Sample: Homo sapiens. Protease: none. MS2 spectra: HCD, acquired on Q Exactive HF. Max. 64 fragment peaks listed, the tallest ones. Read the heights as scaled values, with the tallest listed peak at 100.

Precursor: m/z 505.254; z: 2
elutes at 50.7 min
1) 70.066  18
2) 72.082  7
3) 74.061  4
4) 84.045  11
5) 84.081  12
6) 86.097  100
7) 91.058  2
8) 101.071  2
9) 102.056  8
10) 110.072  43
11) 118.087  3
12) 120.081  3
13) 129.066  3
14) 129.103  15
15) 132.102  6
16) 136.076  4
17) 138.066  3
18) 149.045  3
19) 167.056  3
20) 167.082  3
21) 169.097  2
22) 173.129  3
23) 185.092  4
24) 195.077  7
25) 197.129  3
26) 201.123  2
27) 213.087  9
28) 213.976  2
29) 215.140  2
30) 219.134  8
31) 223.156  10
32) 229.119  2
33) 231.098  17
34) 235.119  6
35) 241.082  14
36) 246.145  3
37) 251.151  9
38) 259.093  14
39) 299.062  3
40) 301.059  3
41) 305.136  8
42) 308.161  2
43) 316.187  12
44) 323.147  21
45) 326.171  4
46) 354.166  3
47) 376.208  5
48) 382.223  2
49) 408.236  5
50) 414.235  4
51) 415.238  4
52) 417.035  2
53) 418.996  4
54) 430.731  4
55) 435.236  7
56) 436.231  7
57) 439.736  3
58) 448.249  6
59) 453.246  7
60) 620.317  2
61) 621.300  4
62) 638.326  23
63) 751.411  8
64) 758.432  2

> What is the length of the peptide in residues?
9 residues in total.

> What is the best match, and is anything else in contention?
{"EEIGQHPSL": "99%"}

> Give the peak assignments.
immonium P (70.066), immonium E-H2O (84.045), immonium L/I (86.097), immonium Q (101.071), a1+ (102.056), immonium H (110.072), y1+ (132.102), internal PS-H2O (167.082), internal PS (185.092), y2-H2O+ (201.123), y2+ (219.134), a2+ (231.098), internal HP (235.119), b2-H2O+ (241.082), b2+ (259.093), y3+ (316.187), internal GQH (323.147), b3-H2O+ (354.166), y7++ (376.208), y4-H2O+ (435.236), internal IGQH (436.231), y4+ (453.246), y6-H2O+ (620.317), y6-NH3+ (621.300), y6+ (638.326), y7+ (751.411)

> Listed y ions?
y1, y2, y3, y4, y6 and y7.

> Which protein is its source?
Activin receptor type-2B (ACVR2B, Q13705), residues 416 to 424 (shared; other genes: 1).

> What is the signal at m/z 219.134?
The ion y2+ accounts for m/z 219.134: the last 2 residues (SL), charge 1+.